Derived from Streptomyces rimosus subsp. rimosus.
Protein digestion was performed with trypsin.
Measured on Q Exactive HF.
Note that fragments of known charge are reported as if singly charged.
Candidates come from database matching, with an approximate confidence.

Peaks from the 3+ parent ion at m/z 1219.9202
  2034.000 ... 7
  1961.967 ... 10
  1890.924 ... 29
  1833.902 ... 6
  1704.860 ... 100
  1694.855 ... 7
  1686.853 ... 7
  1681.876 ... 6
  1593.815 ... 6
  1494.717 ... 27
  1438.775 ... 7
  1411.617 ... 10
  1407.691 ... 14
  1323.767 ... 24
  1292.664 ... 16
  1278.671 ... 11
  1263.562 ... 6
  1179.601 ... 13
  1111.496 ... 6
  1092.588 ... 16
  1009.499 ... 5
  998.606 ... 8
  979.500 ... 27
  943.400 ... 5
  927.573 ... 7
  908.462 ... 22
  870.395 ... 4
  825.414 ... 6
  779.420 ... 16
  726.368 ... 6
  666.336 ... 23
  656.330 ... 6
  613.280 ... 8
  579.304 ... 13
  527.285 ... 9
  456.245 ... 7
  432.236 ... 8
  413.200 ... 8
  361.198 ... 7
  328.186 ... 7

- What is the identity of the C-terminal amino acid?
  R, that is, arginine.

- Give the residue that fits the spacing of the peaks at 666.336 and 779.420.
  Gap: 113.084 | Match: leucine or isoleucine (L/I) | Residue mass: 113.084

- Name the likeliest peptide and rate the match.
    DVLQAEGDDPANWTLAAGEPLSDAELAELSFAWR (prob. 0.99)

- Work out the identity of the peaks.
  1704.860 y15
1890.924 y17
979.500 y8
1494.717 y13
666.336 y5
908.462 y7
1292.664 y11
1092.588 y9
779.420 y6
1407.691 y12
579.304 y4
1961.967 y18
1411.617 b13
527.285 b5
613.280 internal PLSDAE
432.236 y3
413.200 internal PLSD
361.198 y2
456.245 b4
328.186 b3
1686.853 y15-H2O
656.330 b6
1111.496 b11
1833.902 y16
943.400 b9

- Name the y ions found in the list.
  y2, y3, y4, y5, y6, y7, y8, y9, y11, y12, y13, y15, y16, y17 and y18.

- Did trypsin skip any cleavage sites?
  Zero missed sites.

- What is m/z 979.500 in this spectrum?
  The m/z 979.500 peak is y8, meaning the last 8 residues (AELSFAWR), charge 1+.

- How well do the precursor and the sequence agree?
  Since the calculated m/z is 1219.9163, the error works out to +3.2 ppm.